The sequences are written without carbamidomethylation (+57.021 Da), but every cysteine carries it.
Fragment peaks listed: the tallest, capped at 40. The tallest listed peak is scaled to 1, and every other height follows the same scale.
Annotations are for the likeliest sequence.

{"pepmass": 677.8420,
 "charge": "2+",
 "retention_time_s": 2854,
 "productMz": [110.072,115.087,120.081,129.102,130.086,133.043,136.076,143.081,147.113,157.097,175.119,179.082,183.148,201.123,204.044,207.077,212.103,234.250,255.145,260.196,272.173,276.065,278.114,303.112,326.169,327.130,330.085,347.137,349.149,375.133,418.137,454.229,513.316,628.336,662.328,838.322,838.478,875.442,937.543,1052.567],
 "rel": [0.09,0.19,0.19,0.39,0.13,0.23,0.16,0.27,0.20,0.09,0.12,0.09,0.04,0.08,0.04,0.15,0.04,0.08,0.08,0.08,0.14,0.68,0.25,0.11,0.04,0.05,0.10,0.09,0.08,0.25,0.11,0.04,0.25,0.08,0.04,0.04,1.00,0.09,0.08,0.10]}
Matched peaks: 115.087 [a1+]; 133.043 [imm(C(cam))]; 143.081 [b1+]; 175.119 [y1+]; 255.145 [y2-NH3+]; 272.173 [y2+]; 303.112 [b2+]; 326.169 [int PLD]; 375.133 [int CDV]; 418.137 [b3+]; 454.229 [int PLDQ]; 513.316 [y4+]; 628.336 [y5+]; 838.478 [y7+]; 937.543 [y8+]; 1052.567 [y9+]
Top candidate: [Carbamyl]-VCDVPLDQLPR
P(correct): 0.99
Modified residues: carbamylation on the N-terminus; Molecular formula: C57H95N17O19S; Calculated mass: 1353.6711 Da; Precursor mass error: -1.2 ppm; Share of listed intensity explained: 49%; Protein match: Bisphosphoglycerate mutase (BPGM, P07738); Organism: Homo sapiens; Order not shown by the fragments: P5-L6, Q8-L9

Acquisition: Sample from Homo sapiens. Sample conditions: material: lung tissue; clinical group: adjacent non-tumor lung; method: label-free LC-MS/MS, Q Exactive, basic reversed-phase fractionation; fraction: bRPLC fraction 12. Protein cleavage by trypsin. Dissociation method: HCD.